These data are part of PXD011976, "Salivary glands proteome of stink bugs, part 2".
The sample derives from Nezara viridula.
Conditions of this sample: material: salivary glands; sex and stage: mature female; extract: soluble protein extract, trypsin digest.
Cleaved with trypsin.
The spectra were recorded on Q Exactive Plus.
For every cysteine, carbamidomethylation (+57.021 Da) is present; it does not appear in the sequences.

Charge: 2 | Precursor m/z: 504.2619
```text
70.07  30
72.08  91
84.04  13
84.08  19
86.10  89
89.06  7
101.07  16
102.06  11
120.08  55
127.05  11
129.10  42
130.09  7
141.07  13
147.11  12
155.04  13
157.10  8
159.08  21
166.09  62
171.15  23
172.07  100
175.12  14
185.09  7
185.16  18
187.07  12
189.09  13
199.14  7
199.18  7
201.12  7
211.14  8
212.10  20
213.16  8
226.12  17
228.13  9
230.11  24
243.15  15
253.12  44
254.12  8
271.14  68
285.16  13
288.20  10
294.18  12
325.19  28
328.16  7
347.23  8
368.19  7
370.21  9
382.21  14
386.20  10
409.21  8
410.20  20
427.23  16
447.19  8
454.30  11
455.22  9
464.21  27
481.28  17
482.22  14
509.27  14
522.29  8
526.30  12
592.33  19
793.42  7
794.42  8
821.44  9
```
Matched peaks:
* 166.09 = y1
* 253.12 = y2
* 482.22 = y4
* 172.07 = b2
* 271.14 = b3
* 370.21 = b4
* 427.23 = b5
* 526.30 = b6
* 464.21 = y4-H2O
* 155.04 = b2-NH3
* 254.12 = b3-NH3
* 410.20 = b5-NH3
* 509.27 = b6-NH3
* 243.15 = a3
* 129.10 = int VG-CO
* 157.10 = int VG
* 171.15 = int VV-CO
* 189.09 = int TS
* 199.14 = int VV
* 212.10 = int QT-H2O
* 228.13 = int VQ
* 230.11 = int QT
* 285.16 = int GVQ
* 386.20 = int GVQT
* 72.08 = imm V
* 84.04 = imm Q-NH3
* 101.07 = imm Q
* 120.08 = imm F
Matches: {"GNVVGVQTSF": "99%"}
Modified residues: none
Molecular formula: C44H70N12O15
Theoretical neutral mass: 1006.5084 Da
Precursor error: +0.9 ppm
Intensity explained: 60%
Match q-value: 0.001
From protein: Uncharacterized protein (NEZAVI_LOCUS6972, A0A9P0H7W1)
Protein's organism: Nezara viridula
Cleavage: one end was not made by the enzyme